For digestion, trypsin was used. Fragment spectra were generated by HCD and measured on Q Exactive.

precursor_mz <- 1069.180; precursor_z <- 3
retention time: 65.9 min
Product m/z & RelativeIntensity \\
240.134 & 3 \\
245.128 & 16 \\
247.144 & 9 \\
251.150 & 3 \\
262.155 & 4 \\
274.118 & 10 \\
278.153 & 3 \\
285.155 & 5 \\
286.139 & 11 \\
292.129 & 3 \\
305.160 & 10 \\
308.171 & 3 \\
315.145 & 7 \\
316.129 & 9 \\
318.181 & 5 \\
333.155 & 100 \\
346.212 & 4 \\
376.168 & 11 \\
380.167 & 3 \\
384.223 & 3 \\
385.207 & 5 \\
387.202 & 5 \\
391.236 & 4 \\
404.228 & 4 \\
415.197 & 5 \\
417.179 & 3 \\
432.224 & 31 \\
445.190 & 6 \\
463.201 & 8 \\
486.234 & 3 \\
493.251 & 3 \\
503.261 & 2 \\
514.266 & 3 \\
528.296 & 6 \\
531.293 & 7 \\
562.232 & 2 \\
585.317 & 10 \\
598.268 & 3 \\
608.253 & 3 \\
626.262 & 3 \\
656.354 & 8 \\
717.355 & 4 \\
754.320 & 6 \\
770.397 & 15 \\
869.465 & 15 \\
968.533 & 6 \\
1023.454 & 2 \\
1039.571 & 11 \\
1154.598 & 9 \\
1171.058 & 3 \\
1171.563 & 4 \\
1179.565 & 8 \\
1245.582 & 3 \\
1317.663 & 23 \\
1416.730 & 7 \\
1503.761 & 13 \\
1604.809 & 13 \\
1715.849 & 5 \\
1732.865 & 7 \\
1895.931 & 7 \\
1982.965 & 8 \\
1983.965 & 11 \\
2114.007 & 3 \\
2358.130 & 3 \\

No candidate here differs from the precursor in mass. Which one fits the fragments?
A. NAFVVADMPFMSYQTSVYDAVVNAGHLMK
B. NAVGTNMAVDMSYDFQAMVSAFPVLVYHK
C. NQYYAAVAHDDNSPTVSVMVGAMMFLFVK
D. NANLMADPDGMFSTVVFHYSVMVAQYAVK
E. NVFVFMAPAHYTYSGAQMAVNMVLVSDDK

A (NAFVVADMPFMSYQTSVYDAVVNAGHLMK).

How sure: firm, 99%
Fragment annotation: y2+ (278.153); y3+ (391.236); y4+ (528.296); y5+ (585.317); y6+ (656.354); y7+ (770.397); y8+ (869.465); y9+ (968.533); y10+ (1039.571); y11+ (1154.598); y12+ (1317.663); y13+ (1416.730); y14+ (1503.761); y15+ (1604.809); y16+ (1732.865); y17+ (1895.931); y18+ (1982.965); y19+ (2114.007); y21+ (2358.130); y21++ (1179.565); b3+ (333.155); b4+ (432.224); b5+ (531.293); b7+ (717.355); y16-NH3+ (1715.849); y21-NH3++ (1171.058); b3-H2O+ (315.145); b3-NH3+ (316.129); b4-NH3+ (415.197); b5-NH3+ (514.266); a3+ (305.160); a4+ (404.228); int. PF (245.128); int. FV (247.144); int. HL (251.150); int. VNA (285.155); int. VAD (286.139); int. YQ (292.129); int. GHL (308.171); int. AFV (318.181); int. FVV (346.212); int. MPF (376.168); int. NAGH (380.167); int. AVVN (384.223); int. VVAD (385.207); int. VADM (417.179); int. PFMS (463.201); int. PFMSY (626.262); int. PFMSYQ (754.320); y21-NH3++ M+1 (1171.563); y18+ M+1 (1983.965)